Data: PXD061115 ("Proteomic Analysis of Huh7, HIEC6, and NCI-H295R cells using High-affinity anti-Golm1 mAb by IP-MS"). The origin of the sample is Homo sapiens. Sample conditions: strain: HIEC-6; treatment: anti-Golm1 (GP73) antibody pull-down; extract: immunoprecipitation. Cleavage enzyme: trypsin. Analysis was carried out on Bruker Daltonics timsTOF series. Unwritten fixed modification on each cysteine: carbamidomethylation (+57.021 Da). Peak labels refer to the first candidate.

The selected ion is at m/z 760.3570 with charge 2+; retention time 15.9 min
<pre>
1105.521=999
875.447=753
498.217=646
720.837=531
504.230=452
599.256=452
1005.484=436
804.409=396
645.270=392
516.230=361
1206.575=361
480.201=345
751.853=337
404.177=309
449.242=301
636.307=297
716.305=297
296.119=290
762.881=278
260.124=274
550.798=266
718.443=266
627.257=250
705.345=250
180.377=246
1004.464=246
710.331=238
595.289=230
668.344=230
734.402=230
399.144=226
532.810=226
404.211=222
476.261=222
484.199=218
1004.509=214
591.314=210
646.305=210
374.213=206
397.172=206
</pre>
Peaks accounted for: y11 = 1105.521 | y9 = 875.447 | b5-H2O = 498.217 | y8 = 804.409 | b6 = 645.270 | b5 = 516.230 | y12 = 1206.575 | precursor-NH3++ = 751.853 | b7 = 716.305 | b3-H2O = 296.119 | b6-H2O = 627.257 | y7 = 705.345 | y14-NH3++ = 710.331 | y12-NH3++ = 595.289 | y10 = 1004.509 | b4-H2O = 397.172
Possible peptides:
#1 (+26)-GETTTEAVDAATAEK: 0.40
Precursor neutral mass: 1518.699 Da